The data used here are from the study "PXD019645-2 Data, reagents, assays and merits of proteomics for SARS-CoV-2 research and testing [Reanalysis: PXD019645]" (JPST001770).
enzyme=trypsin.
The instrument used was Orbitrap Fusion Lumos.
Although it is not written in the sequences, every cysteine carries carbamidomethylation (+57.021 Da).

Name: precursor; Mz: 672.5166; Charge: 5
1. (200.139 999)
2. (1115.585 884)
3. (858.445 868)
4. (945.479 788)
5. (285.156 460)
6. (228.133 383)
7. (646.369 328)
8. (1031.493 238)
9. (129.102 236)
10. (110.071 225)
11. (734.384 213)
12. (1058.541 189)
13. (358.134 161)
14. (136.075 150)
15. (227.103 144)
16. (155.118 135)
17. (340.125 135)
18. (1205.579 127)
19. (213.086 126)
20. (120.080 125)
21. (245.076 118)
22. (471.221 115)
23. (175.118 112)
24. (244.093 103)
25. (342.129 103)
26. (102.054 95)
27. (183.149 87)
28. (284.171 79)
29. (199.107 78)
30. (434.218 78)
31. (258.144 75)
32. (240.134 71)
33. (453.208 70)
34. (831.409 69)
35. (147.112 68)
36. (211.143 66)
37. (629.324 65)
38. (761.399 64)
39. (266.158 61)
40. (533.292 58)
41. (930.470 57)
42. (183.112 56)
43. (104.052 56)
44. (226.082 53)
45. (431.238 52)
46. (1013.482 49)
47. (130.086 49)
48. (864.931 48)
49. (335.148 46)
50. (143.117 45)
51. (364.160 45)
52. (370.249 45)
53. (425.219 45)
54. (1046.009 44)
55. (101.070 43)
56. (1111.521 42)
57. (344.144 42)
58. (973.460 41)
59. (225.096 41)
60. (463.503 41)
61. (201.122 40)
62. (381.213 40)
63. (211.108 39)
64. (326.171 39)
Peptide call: ENNLPEPDEVMSFQSHMTLKPTCEIFHK
How sure: good, 90%
Also possible: none close
Modifications: only the fixed ones | Mass error: -0.1 ppm | Explained intensity: 22% | Backbone bonds with an ion: 10 of 27 | Neutral mass: 3357.547 Da | Stretches of unproven order: E1-N2, P5-V10, S12-Q14, S15-K20, P21-I25
Ion assignments: 1031.493 [y(8)] | 129.102 [y(1)-H2O] | 110.071 [imm. H] | 358.134 [b(3)] | 340.125 [b(3)-H2O] | 120.080 [imm. F] | 471.221 [b(4)] | 244.093 [b(2)] | 102.054 [a(1)] | 284.171 [y(2)] | 453.208 [b(4)-H2O] | 147.112 [y(1)] | 266.158 [y(2)-H2O] | 104.052 [imm. M] | 226.082 [b(2)-H2O] | 431.238 [y(3)] | 1013.482 [y(8)-H2O] | 130.086 [y(1)-NH3] | 864.931 [y(14)++] | 1046.009 [y(17)++] | 101.070 [imm. Q] | 1111.521 [y(18)++]